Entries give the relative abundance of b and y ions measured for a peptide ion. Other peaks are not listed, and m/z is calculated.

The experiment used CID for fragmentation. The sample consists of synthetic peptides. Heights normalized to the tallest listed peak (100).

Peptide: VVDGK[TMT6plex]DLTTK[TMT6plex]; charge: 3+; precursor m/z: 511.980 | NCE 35
199.144 6 b2
239.165 1 y2^2
289.689 3 y3^2
314.171 7 b3
346.231 3 y4^2
364.729 9 b5^2
371.193 13 b4
376.276 38 y1
403.745 4 y5^2
422.242 16 b6^2
477.323 65 y2
478.784 96 b7^2
529.308 29 b8^2
578.371 100 y3
579.832 37 b9^2
582.374 2 y6^2
610.884 17 y7^2
668.398 53 y8^2
691.455 19 y4
728.450 3 b5
806.482 8 y5
843.477 4 b6

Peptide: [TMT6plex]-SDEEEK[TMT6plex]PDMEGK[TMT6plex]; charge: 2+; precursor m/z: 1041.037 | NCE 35
317.202 3 b1
376.276 3 y1
432.229 24 b2
433.297 39 y2
561.272 13 b3
562.340 7 y3
588.811 3 b6^2
631.863 15 y7^2
690.314 17 b4
693.380 100 y4
694.851 34 b8^2
696.384 12 y8^2
760.905 15 y9^2
808.407 10 y5
819.357 35 b5
824.892 9 b10^2
825.426 57 y10^2
853.403 3 b11^2
882.940 20 y11^2
905.460 81 y6
1176.615 62 b6
1262.718 30 y7
1273.668 2 b7
1388.695 83 b8
1391.760 11 y8
1519.735 6 b9
1520.803 9 y9
1648.778 18 b10
1649.846 17 y10
1705.799 2 b11
1764.873 8 y11

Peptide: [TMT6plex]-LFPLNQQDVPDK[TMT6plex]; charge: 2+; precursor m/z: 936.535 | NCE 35
343.254 19 b1
376.276 52 y1
490.323 40 b2
491.303 6 y2
586.809 1 y8^2
587.375 8 b3
588.355 74 y3
687.424 73 y4
691.878 6 y10^2
700.460 9 b4
765.412 14 y11^2
802.451 12 y5
814.502 13 b5
942.561 6 b6
1058.568 6 y7
1070.620 9 b7
1172.611 11 y8
1185.646 100 b8
1284.715 57 b9
1285.695 10 y9
1381.768 5 b10
1382.748 63 y10
1496.795 39 b11
1529.816 15 y11

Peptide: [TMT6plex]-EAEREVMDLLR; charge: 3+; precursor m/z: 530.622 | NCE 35
175.119 9 y1
201.147 2 y3^2
288.203 3 y2
358.200 9 b4^2
359.213 5 b1
373.715 2 y6^2
401.287 40 y3
422.722 6 b5^2
430.250 5 b2
438.236 1 y7^2
472.256 4 b6^2
516.314 27 y4
537.776 4 b7^2
559.292 17 b3
595.290 100 b8^2
616.327 8 y10^2
647.354 10 y5
651.832 26 b9^2
708.374 28 b10^2
715.394 2 b4
746.423 7 y6
875.466 6 y7
1302.656 1 b9

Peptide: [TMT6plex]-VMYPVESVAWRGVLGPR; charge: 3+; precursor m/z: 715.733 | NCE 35
272.172 1 y2
329.193 18 y3
377.738 3 y7^2
442.277 9 y4
460.279 20 b2
470.777 2 y8^2
506.296 3 y9^2
541.346 4 y5
555.830 6 y10^2
598.367 26 y6
599.346 48 y11^2
623.342 51 b3
663.867 7 y12^2
720.395 3 b4
754.468 2 y7
761.928 38 y14^2
774.416 15 b11^2
802.926 7 b12^2
819.464 17 b5
843.460 32 y15^2
852.461 17 b13^2
908.980 100 y16^2
937.513 20 b15^2
940.548 4 y8
948.506 23 b6
986.040 16 b16^2
1011.585 2 y9
1035.538 6 b7
1134.607 2 b8
1197.685 2 y11
1205.644 4 b9

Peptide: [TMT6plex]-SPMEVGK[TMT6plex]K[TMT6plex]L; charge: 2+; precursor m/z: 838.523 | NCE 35
317.202 21 b1
452.323 3 y4^2
489.360 11 y2
501.857 15 y5^2
545.295 9 b3
566.379 5 y6^2
594.347 8 b7^2
631.899 3 y7^2
674.338 41 b4
680.425 100 y8^2
772.976 66 b8^2
773.406 51 b5
846.618 5 y3
903.639 41 y4
1002.708 36 y5
1131.750 10 y6
1187.686 10 b7
1262.791 4 y7
1359.843 59 y8

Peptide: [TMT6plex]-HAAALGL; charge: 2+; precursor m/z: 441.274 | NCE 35
132.102 1 y1
189.123 9 y2
290.674 30 b4^2
302.207 10 y3
347.216 53 b5^2
367.229 2 b1
373.245 2 y4
375.727 100 b6^2
509.303 8 b3
580.340 46 b4
693.424 22 b5
750.446 5 b6

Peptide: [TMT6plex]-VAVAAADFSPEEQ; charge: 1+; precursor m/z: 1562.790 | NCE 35
499.344 18 b3
502.214 2 y4
570.381 26 b4
641.418 31 b5
712.456 26 b6
827.482 100 b7
974.551 50 b8
1061.583 89 b9
1064.453 1 y10
1158.636 1 b10
1287.678 13 b11
1416.721 28 b12

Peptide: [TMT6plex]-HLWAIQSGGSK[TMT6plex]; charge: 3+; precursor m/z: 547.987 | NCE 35
332.695 5 y5^2
333.700 6 b3^2
367.229 3 b1
369.218 53 b4^2
376.276 32 y1
396.724 25 y6^2
425.760 53 b5^2
453.266 8 y7^2
463.308 26 y2
480.313 11 b2
488.785 4 y8^2
489.790 100 b6^2
520.329 55 y3
533.306 61 b7^2
561.817 23 b8^2
577.351 74 y4
581.825 4 y9^2
590.327 29 b9^2
633.843 41 b10^2
638.367 2 y10^2
664.383 80 y5
666.393 14 b3
737.430 32 b4
792.441 18 y6
850.514 41 b5
978.572 5 b6

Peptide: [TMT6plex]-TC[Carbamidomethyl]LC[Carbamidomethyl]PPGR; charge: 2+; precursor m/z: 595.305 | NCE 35
175.119 4 y1
232.140 1 y2
329.193 4 y3
331.218 12 b1
426.246 42 y4
491.249 22 b2
586.277 68 y5
604.333 16 b3
699.361 15 y6
764.363 100 b4
859.391 25 y7
861.416 10 b5
1015.490 15 b7

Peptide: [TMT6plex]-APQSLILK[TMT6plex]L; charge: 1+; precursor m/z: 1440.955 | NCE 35
489.360 7 y2
526.319 2 b3
602.444 11 y3
613.351 7 b4
715.528 6 y4
726.435 19 b5
828.612 3 y5
839.519 35 b6
915.644 6 y6
952.603 32 b7
1043.703 2 y7
1140.755 90 y8
1309.861 100 b8

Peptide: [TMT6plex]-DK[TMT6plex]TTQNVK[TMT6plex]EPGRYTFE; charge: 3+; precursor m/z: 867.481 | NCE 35
295.129 6 y2
345.197 45 b1
402.255 3 b3^2
452.779 3 b4^2
516.808 10 b5^2
559.240 10 y4
573.830 42 b6^2
623.364 6 b7^2
678.361 23 y9^2
702.455 16 b2
715.341 19 y5
727.896 23 y10^2
772.362 16 y6
784.917 23 y11^2
801.993 64 b8^2
803.503 100 b3
848.946 19 y12^2
869.415 42 y7
899.470 13 y13^2
904.550 6 b4
915.040 6 b10^2
943.551 13 b11^2
949.994 16 y14^2
998.458 23 y8
1021.602 3 b12^2
1032.609 13 b5
1103.133 6 b13^2
1128.623 68 y15^2
1146.652 19 b6
1153.657 3 b14^2
1227.191 3 b15^2
1245.720 13 b7
1355.716 16 y9
1454.784 3 y10
1568.827 3 y11

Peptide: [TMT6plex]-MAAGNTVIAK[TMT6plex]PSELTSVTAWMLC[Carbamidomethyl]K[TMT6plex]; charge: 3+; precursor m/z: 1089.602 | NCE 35
325.199 1 y3^2
361.211 7 b1
376.276 38 y1
432.248 12 b2
503.285 12 b3
519.277 2 y6^2
536.306 15 y2
560.306 13 b4
649.390 21 y3
662.851 6 y9^2
674.349 15 b5
708.426 100 b10^2
713.375 6 y10^2
756.952 7 b11^2
775.397 16 b6
780.431 33 y4
800.468 25 b12^2
834.439 2 y12^2
864.990 40 b13^2
874.465 31 b7
921.532 34 b14^2
926.481 33 y14^2
966.510 48 y5
972.055 24 b15^2
987.549 32 b8
1015.571 39 b16^2
1037.547 45 y6
1058.587 47 b9
1065.106 49 b17^2
1105.110 9 y15^2
1115.630 31 b18^2
1138.595 47 y7
1140.628 20 y16^2
1151.148 13 b19^2
1197.171 20 y17^2
1237.663 14 y8
1244.188 13 b20^2
1246.705 9 y18^2
1297.229 11 y19^2
1309.708 24 b21^2
1324.695 18 y9
1354.250 7 y20^2
1366.250 7 b22^2
1382.761 22 y21^2
1415.844 18 b10
1418.279 21 y22^2
1425.743 14 y10
1446.265 12 b23^2
1453.798 32 y23^2
1512.897 1 b11
1538.827 15 y11
1599.929 6 b12
1754.902 2 y13
1851.955 34 y14
1943.104 2 b15

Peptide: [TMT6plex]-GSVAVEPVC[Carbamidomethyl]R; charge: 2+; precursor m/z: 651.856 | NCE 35
287.192 3 b1
335.150 2 y2
374.224 11 b2
473.292 14 b3
531.271 81 y4
544.329 25 b4
660.313 5 y5
759.382 10 y6
772.440 100 b6
830.419 18 y7
869.493 4 b7
929.487 8 y8
968.561 11 b8
1016.519 6 y9
1128.592 8 b9